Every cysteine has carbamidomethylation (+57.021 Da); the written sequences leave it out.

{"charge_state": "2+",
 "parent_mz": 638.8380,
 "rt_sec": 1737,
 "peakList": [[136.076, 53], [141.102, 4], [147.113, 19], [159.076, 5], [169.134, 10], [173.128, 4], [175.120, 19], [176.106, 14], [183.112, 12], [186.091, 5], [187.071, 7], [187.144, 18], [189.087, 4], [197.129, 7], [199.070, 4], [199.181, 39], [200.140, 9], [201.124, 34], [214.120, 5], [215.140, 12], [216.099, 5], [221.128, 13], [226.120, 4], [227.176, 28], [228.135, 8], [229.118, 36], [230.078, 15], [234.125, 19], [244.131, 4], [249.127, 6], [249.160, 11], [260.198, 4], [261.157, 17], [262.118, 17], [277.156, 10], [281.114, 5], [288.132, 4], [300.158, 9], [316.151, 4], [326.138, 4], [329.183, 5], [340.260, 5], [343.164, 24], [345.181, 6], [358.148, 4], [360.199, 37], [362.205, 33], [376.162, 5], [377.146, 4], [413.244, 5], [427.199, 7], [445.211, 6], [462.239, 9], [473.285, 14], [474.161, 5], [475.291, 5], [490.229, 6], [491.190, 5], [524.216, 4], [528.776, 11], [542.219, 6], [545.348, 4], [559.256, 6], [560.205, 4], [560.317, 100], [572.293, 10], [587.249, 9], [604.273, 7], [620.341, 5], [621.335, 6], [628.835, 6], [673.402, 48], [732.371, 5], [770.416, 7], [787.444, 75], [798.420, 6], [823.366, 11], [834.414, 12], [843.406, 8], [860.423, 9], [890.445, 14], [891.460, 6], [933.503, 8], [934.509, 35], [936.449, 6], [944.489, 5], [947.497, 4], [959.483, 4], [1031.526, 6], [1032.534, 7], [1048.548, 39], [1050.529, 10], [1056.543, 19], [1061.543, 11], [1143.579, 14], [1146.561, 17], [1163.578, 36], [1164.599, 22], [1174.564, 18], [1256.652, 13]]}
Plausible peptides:
* IDNFNISIGQR | 99%
Molecular formula: C55H89N17O18
Calculated mass: 1275.6571 Da
Intensity explained: 48%
Backbone bonds with an ion: 9 of 10
Measured neutral mass: 1275.661 Da
Fragment assignments:
y1	175.120
y3	360.199
y4	473.285
y5	560.317
y6	673.402
y7	787.444
y8	934.509
y9	1048.548
y10	1163.578
b2	229.118
b3	343.164
b4	490.229
b5	604.273
y7-NH3	770.416
y9-NH3	1031.526
y10-NH3	1146.561
b3-NH3	326.138
b5-NH3	587.249
a2	201.124
internal NI-CO	200.140
internal NI	228.135
internal DN	230.078
internal NF-CO	234.125
internal NF	262.118
internal NFN	376.162
internal DNF	377.146
internal DNFN	491.190
y9-NH3 13C	1032.534

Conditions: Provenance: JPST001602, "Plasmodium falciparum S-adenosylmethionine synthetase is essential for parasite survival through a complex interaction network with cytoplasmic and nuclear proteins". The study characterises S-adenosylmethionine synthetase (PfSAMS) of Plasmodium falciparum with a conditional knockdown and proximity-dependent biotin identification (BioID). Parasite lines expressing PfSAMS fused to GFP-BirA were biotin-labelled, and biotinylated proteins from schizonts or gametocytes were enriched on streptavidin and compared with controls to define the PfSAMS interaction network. Experimental condition: organism: Plasmodium falciparum; strain: NF54; extract: streptavidin pull-down of biotinylated proteins; method: nanoLC-MS/MS Orbitrap Exploris 480 DDA positive mode. The digest was prepared with trypsin. Ion dissociation was performed by HCD.